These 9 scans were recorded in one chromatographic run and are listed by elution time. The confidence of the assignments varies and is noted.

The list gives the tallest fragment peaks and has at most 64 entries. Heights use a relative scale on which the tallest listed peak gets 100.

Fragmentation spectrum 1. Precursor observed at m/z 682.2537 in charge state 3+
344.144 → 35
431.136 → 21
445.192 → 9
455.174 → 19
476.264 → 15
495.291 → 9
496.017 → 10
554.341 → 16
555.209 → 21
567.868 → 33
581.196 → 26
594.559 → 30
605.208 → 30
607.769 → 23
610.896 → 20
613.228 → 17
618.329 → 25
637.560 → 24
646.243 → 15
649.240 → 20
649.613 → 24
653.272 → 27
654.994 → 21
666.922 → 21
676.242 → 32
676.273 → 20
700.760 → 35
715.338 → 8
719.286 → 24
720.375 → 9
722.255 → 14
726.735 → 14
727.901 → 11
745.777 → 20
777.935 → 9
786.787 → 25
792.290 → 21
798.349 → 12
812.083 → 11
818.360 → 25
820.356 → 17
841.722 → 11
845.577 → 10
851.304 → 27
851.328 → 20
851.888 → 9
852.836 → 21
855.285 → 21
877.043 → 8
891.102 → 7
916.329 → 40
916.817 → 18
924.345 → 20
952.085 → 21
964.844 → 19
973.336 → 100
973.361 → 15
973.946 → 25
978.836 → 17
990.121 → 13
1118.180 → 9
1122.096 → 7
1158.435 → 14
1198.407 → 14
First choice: VDEEGDENEDDKDY(ph)HR
Reliability: strong
Formula: C78H114N23O40P
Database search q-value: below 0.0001
What each peak is: {"344.144": "b3", "455.174": "b4-H2O", "555.209": "y3", "676.242": "parent-H2O 3+", "700.760": "y10 2+", "745.777": "b13 2+", "786.787": "y12 2+", "851.304": "y13 2+", "964.844": "y15-NH3 2+", "973.336": "y15 2+"}

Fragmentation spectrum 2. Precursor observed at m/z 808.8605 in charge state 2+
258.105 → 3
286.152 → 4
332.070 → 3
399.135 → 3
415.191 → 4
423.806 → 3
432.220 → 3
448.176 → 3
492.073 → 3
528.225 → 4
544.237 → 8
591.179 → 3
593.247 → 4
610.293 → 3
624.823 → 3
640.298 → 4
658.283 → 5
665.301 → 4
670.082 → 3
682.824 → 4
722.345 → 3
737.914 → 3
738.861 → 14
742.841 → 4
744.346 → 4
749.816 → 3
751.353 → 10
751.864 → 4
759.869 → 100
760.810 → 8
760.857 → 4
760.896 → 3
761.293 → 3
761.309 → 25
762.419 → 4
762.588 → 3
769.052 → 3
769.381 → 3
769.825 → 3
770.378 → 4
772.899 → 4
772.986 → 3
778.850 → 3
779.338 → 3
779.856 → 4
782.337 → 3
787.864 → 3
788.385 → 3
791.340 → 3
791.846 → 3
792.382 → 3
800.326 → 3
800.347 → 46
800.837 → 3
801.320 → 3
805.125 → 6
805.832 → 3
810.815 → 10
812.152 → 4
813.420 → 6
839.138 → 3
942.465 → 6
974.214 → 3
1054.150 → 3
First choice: REEELREY(ph)QER
Reliability: very strong
Formula: C63H102N21O27P
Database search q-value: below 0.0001
What each peak is: {"286.152": "b2", "415.191": "b3", "432.220": "y3", "544.237": "b4", "593.247": "b8 2+", "640.298": "b5-NH3", "759.869": "parent-H3PO4 2+", "800.347": "parent-NH3 2+", "813.420": "b6", "942.465": "b7"}

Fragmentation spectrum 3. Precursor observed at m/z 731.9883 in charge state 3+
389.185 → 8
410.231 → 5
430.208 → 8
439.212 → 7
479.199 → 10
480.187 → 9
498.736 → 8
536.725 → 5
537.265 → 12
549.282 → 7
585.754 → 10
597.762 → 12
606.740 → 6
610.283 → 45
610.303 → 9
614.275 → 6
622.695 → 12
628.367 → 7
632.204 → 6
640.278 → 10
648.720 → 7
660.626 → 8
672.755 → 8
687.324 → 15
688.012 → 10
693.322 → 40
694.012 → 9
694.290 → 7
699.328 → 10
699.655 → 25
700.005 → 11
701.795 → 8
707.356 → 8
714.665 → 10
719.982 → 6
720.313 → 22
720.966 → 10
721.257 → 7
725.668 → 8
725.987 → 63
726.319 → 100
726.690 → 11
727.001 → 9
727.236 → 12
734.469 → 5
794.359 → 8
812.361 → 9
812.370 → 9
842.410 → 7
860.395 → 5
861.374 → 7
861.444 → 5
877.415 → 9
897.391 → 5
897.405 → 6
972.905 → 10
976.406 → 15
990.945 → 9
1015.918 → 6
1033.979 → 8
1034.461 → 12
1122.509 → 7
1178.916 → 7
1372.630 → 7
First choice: QSEKPHS(ph)TPPQSC(cam)TSDLSK
Reliability: weak
Could also be: QSEKPHST(ph)PPQSC(cam)TSDLSK, very weak
Localization is not certain.
What each peak is, assuming the first: {"439.212": "b8-H3PO4 2+", "479.199": "b8-H2O 2+", "536.725": "b9 2+", "549.282": "y5", "610.283": "y11 2+", "640.278": "b11-H2O 2+", "699.328": "parent-H3PO4 3+", "707.356": "b6", "725.987": "parent-H2O 3+", "726.319": "parent-NH3 3+", "812.370": "y15-H3PO4 2+", "861.374": "y15 2+", "877.415": "b8-H3PO4", "897.391": "y8", "1015.918": "b18-NH3 2+", "1122.509": "y10"}

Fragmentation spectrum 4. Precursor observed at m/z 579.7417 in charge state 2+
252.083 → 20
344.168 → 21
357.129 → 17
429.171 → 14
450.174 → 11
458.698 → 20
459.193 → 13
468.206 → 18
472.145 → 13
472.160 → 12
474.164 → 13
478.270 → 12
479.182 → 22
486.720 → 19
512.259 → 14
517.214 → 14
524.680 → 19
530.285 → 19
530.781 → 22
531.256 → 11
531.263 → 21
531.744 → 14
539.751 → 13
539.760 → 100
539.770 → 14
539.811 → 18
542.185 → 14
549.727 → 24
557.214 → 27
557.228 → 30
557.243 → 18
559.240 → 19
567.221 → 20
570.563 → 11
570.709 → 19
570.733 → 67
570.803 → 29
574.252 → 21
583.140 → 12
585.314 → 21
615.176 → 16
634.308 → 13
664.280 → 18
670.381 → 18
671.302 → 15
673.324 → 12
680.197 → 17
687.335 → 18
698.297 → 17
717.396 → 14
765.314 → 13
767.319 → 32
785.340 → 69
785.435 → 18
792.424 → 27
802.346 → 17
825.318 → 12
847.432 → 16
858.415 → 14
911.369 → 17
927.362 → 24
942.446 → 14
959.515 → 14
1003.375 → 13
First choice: (pyro)-QNMDIY(ph)RR
Reliability: strong
Formula: C45H72N15O17PS
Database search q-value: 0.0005
What each peak is: {"344.168": "y4 2+", "357.129": "b3", "458.698": "y6-NH3 2+", "472.145": "b4", "557.228": "y3-NH3", "567.221": "b5-H2O", "570.733": "parent-H2O 2+", "574.252": "y3", "687.335": "y4", "785.340": "y5-NH3", "802.346": "y5"}

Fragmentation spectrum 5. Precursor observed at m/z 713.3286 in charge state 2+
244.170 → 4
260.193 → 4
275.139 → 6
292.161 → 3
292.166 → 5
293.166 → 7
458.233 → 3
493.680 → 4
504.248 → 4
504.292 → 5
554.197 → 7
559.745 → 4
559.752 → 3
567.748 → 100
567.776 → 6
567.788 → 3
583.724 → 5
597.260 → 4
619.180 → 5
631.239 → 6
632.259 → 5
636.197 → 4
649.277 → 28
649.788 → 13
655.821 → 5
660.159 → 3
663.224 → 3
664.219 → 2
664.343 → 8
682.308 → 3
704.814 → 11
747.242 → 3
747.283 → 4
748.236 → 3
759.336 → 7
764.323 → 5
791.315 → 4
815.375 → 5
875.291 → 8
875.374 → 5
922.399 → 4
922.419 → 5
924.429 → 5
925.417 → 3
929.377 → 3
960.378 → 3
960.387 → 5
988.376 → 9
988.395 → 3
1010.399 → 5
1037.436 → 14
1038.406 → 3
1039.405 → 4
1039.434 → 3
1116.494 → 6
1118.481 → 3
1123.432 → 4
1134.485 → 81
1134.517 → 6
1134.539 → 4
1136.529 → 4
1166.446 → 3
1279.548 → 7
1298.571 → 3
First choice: KYPDYY(ph)QQIK
Reliability: weak
Could also be: KYPDY(ph)YQQIK, weak
Localization is not certain.
What each peak is, assuming the first: {"260.193": "y2", "275.139": "b2-NH3", "292.166": "b2", "504.248": "b4", "567.748": "y8 2+", "583.724": "b8 2+", "619.180": "int PDYY(ph)", "649.277": "y9 2+", "664.343": "parent-H3PO4 2+", "704.814": "parent-NH3 2+", "747.242": "int PDYY(ph)Q", "759.336": "y5", "875.291": "int PDYY(ph)QQ", "922.399": "y6", "1010.399": "a7", "1037.436": "y7", "1038.406": "b7", "1039.405": "b7 iso1", "1116.494": "y8-H2O", "1134.485": "y8", "1166.446": "b8", "1279.548": "b9"}

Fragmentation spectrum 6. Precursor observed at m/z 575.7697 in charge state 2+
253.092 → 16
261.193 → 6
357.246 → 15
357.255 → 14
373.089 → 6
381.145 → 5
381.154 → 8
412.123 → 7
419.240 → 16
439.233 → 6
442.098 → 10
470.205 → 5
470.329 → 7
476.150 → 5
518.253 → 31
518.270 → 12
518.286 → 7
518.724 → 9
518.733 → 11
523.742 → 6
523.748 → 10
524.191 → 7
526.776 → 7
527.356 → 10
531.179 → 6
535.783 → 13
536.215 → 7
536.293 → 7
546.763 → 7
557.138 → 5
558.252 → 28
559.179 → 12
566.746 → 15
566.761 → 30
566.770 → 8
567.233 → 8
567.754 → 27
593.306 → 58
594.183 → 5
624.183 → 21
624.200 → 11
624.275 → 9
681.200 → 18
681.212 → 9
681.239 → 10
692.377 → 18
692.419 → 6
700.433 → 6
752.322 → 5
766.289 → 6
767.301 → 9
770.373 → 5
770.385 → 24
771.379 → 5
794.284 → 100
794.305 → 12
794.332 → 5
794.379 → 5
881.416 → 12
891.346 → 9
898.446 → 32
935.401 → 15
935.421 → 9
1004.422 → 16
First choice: DHQY(ph)GLPIK
Reliability: very strong
Formula: C49H76N13O17P
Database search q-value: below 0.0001
What each peak is: {"253.092": "b2", "357.246": "y3", "381.154": "b3", "470.329": "y4", "518.253": "y8 2+", "526.776": "parent-H3PO4 2+", "527.356": "y5", "566.761": "parent-H2O 2+", "624.183": "b4", "681.200": "b5", "766.289": "a6", "770.385": "y6", "794.284": "b6", "881.416": "y7-NH3", "891.346": "b7", "898.446": "y7", "1004.422": "b8"}

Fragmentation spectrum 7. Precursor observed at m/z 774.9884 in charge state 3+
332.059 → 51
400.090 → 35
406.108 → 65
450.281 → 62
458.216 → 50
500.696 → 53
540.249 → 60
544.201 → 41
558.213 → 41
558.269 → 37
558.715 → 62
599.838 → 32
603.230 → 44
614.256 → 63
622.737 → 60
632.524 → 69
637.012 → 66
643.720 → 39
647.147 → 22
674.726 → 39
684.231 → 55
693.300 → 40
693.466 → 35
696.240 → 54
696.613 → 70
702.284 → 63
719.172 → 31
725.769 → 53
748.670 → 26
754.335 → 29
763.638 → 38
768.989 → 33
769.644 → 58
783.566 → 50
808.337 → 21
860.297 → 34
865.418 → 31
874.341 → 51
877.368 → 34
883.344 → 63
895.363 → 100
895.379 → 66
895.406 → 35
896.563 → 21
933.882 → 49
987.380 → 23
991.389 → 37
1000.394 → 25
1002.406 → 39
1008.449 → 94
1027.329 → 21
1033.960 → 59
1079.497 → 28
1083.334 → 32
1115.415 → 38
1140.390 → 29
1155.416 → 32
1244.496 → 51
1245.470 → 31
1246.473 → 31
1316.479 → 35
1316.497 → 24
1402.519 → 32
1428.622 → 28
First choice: AFTHTAQY(ph)DEAISDY(ph)FRK
Reliability: very strong
Formula: C98H141N25O37P2
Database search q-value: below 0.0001
What each peak is: {"450.281": "y3", "500.696": "b8 2+", "540.249": "y8 2+", "558.213": "b9 2+", "558.269": "b5", "622.737": "b10 2+", "693.300": "y4", "702.284": "y16 3+", "768.989": "parent-H2O 3+", "808.337": "y5", "874.341": "y13-H2O 2+", "877.368": "y6-H2O", "883.344": "y13 2+", "895.363": "y6", "933.882": "y14 2+", "1000.394": "b8", "1002.406": "y15 2+", "1008.449": "y7", "1079.497": "y8", "1115.415": "b9"}

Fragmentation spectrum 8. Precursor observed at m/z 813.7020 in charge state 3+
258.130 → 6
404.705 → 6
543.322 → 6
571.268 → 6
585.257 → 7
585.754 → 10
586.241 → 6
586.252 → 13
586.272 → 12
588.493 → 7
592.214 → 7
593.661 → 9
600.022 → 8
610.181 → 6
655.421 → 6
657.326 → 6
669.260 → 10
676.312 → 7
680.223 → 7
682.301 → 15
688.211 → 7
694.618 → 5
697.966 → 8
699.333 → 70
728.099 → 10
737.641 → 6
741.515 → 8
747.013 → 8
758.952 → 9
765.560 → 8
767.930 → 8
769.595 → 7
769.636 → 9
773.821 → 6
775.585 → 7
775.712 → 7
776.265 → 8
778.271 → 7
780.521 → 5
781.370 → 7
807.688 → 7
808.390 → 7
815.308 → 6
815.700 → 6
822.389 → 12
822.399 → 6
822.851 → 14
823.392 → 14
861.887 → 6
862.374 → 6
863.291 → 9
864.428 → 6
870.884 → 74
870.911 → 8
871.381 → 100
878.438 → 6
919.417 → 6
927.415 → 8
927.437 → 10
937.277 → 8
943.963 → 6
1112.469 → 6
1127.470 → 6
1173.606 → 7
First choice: AEEQQLPPPLS(ph)PPS(ph)PSTPNHR
Reliability: moderate
What each peak is: {"404.705": "y7 2+", "585.257": "y10 2+", "585.754": "y10 2+ iso1", "586.241": "b5", "586.252": "y10 2+ iso2", "676.312": "y12-H3PO4 2+", "682.301": "b6-NH3", "699.333": "b6", "773.821": "y13 2+", "807.688": "parent-H2O 3+", "808.390": "y7", "862.374": "y15-NH3 2+", "870.884": "y15 2+", "871.381": "y15 2+ iso1", "878.438": "y16-H3PO4 2+", "927.415": "y16 2+"}

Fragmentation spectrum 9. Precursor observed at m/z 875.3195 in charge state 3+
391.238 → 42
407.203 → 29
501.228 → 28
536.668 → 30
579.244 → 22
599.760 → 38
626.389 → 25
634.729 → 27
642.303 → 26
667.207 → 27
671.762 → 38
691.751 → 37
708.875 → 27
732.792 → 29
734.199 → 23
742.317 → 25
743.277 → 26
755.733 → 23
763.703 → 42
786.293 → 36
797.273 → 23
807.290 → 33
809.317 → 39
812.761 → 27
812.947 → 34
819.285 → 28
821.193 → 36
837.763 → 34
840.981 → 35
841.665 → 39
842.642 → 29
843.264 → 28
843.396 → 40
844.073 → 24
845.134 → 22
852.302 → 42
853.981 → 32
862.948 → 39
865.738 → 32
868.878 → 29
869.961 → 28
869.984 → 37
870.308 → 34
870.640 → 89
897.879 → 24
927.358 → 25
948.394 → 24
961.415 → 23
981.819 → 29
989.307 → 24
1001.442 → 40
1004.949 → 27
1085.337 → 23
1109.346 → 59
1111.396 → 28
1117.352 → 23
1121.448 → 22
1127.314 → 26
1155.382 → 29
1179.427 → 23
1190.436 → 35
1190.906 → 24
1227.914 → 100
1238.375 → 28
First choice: AVSGY(ph)QS(ph)HDDSSDNSEC(cam)SFPFK
Reliability: very weak
Could also be: AVSGYQS(ph)HDDSS(ph)DNSEC(cam)SFPFK, very weak; AVSGYQS(ph)HDDS(ph)SDNSEC(cam)SFPFK, very weak; AVSGY(ph)QSHDDS(ph)SDNSEC(cam)SFPFK, very weak
Localization is not certain.
What each peak is, assuming the first: {"391.238": "y3", "501.228": "y8 2+", "809.317": "y14-NH3 2+", "842.642": "parent-H3PO4 3+", "1001.442": "y8", "1117.352": "b19 2+", "1155.382": "y18 2+", "1190.436": "b21-H3PO4 2+"}

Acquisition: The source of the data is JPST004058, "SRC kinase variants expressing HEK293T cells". Sample origin: Homo sapiens. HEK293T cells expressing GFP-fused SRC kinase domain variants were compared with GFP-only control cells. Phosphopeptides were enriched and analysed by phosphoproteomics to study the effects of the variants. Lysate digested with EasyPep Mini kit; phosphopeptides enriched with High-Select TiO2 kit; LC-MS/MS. Experimental condition: strain: HEK293T; material: cell lysate; extract: TiO2 phosphopeptide enrichment. The digestion used trypsin.